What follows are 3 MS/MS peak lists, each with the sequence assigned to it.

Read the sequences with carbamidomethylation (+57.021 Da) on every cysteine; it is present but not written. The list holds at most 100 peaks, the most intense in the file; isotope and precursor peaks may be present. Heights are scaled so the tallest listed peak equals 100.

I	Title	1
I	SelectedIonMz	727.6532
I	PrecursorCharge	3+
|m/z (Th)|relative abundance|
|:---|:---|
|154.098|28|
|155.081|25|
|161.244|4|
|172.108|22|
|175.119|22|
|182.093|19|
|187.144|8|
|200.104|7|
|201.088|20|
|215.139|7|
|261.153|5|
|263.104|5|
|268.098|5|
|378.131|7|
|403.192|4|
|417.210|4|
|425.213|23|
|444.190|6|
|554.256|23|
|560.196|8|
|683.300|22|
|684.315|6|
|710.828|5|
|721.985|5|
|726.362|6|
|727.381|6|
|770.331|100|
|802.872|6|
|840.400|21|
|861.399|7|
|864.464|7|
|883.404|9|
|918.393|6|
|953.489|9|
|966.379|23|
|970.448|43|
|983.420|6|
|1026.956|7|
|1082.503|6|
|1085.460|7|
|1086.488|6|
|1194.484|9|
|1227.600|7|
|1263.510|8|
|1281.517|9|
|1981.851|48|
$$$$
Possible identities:
#1 QAFDDAIAELDSLSEESYR + a sodium ion in place of a proton (+21.982 Da) (site open) [90%]
Precursor neutral mass: 2179.938 Da
Peak annotations: a2 at 172.108, y1 at 175.119, b2-H2O at 182.093, b2 at 200.104, int. FD at 263.104, int. FDD at 378.131, y3 at 425.213, b4-H2O at 444.190, y4 at 554.256, b5-NH3 at 560.196, y5 at 683.300, precursor-NH3+++ at 721.985, y6 at 770.331, y14++ at 802.872, y7 at 883.404, b9-NH3 at 966.379, y8 at 970.448, b9 at 983.420, y18++ at 1026.956, y9 at 1085.460, b11-NH3 at 1194.484, b12-NH3 at 1281.517, y17 at 1981.851

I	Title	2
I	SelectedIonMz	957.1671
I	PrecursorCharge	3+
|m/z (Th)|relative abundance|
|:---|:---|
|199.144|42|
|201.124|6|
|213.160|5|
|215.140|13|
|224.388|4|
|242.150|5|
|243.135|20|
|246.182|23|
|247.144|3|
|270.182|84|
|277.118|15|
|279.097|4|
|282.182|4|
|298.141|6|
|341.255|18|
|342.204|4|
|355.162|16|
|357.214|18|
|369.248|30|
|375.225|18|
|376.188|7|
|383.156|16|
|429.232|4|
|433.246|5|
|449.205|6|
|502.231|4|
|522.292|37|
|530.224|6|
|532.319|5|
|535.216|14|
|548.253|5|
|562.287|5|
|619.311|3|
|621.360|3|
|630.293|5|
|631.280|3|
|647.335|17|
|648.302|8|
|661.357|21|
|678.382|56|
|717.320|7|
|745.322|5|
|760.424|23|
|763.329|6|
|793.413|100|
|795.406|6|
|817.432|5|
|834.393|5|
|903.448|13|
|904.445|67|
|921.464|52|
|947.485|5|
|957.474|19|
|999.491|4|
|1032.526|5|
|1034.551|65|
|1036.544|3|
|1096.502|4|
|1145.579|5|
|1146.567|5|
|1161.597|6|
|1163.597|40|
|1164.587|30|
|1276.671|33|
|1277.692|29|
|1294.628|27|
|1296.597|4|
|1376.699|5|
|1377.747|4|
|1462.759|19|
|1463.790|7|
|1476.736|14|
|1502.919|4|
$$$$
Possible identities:
#1 VVAVYDLGGGTFDISVLEIQN[Deamidated]GVFEVK [99%]
Monoisotopic mass: 2868.4797 Da | Precursor neutral mass: 2868.479 Da | Residues whose order the peaks leave open: G9-T11, F12-D13, S15-V16, V26-K27
Peak annotations: b2 at 199.144, int. IS at 201.124, int. VL at 213.160, int. LE-CO at 215.140, int. IQ at 242.150, int. LE at 243.135, y2 at 246.182, int. VF at 247.144, b3 at 270.182, int. FE at 277.118, int. YD at 279.097, a4 at 341.255, int. VLE at 342.204, y3-H2O at 357.214, b4 at 369.248, y3 at 375.225, int. FDI at 376.188, int. SVLE at 429.232, int. VAVY at 433.246, int. AVYD at 449.205, y4 at 522.292, b5 at 532.319, y5 at 621.360, b6 at 647.335, y6-NH3 at 661.357, y6 at 678.382, b7 at 760.424, y7 at 793.413, b8 at 817.432, y8-H2O at 903.448, y8-NH3 at 904.445, y8 at 921.464, b11 at 1032.526, y9 at 1034.551, y10-H2O at 1145.579, y10-NH3 at 1146.567, b12-H2O at 1161.597, y10 at 1163.597, y11 at 1276.671, b13 at 1294.628, y26-H2O++ at 1376.699, y13 at 1462.759, b15-H2O at 1476.736

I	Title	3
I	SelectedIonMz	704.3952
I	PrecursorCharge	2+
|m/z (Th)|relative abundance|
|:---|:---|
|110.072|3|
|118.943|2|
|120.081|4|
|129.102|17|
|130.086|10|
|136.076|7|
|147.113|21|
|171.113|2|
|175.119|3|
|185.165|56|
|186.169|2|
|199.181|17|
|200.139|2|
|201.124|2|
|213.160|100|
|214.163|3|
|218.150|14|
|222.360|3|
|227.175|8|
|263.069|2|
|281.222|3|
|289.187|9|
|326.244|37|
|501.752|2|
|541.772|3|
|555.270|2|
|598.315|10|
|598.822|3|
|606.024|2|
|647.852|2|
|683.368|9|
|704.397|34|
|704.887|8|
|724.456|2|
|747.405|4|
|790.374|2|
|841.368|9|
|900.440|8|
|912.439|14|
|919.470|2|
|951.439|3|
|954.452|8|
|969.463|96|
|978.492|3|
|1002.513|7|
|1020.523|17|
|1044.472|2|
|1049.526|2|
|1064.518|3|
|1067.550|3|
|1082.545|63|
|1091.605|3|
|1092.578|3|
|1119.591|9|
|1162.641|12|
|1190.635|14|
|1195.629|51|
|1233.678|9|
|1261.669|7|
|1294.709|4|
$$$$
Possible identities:
#1 IVIIGGGDTATVAAK + a sodium ion in place of a proton (+21.982 Da) (site open) [90%]
Precursor neutral mass: 1406.776 Da
Peak annotations: y1-H2O at 129.102, y1-NH3 at 130.086, y1 at 147.113, int. IG at 171.113, a2 at 185.165, a2 isotope at 186.169, int. II-CO at 199.181, y2-H2O at 200.139, y2-NH3 at 201.124, b2 at 213.160, b2 isotope at 214.163, y2 at 218.150, int. II at 227.175, y3 at 289.187, b3 at 326.244, y12++ at 541.772, y13++ at 598.315, y13++ isotope at 598.822, y14++ at 647.852, precursor++ at 704.397, b8 at 747.405, y10 at 912.439, y11-H2O at 951.439, y11 at 969.463, b11-H2O at 1002.513, b11 at 1020.523, y12 at 1082.545, a12 at 1091.605, b12 at 1119.591, a13 at 1162.641, b13 at 1190.635, y13 at 1195.629, a14 at 1233.678, b14 at 1261.669, y14 at 1294.709

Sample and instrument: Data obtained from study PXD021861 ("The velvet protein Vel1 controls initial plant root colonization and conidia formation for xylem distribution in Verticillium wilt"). The sample was sourced from Verticillium dahliae JR2. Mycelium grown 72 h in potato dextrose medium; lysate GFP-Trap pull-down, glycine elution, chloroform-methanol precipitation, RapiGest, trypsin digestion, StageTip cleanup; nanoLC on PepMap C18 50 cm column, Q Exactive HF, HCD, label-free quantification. The proteins had been digested by trypsin. Instrument of acquisition: Q Exactive HF. The software merged each recognised isotope cluster into one peak at charge 1.